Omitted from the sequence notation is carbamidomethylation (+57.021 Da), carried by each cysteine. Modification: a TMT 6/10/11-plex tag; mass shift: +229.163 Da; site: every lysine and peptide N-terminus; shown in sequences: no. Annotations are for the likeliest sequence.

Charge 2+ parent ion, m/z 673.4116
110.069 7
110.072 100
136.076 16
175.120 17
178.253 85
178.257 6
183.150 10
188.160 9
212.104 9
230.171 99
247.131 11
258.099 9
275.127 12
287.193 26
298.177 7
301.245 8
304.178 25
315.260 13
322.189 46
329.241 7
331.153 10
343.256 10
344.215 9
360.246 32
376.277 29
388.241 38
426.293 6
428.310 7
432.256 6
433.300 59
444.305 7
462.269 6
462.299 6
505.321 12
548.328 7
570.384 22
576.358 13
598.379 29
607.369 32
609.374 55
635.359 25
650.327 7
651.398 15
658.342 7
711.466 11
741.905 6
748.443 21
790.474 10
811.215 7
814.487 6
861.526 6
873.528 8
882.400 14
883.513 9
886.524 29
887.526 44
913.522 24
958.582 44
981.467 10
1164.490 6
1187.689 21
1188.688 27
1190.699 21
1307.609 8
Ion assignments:
mz,ion
376.277,y1
433.300,y2
548.328,y3
635.359,y4
748.443,y5
861.526,y6
958.582,y7
287.193,b1
388.241,b2
598.379,b4
711.466,b5
913.522,b7
360.246,a2
570.384,a4
230.171,cleaved tag
Potential peptides:
1) GTPILSDGK - confident
Calculated monoisotopic mass: 1344.8019 Da; Error: +5.0 ppm; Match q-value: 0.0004; Measured neutral mass: 1344.809 Da

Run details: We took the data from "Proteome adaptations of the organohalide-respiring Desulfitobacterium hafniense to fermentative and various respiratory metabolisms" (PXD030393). Species: Desulfitobacterium hafniense DCB-2. Enzymatic digestion was performed using trypsin. Data were collected with HCD fragmentation on Orbitrap Fusion Lumos.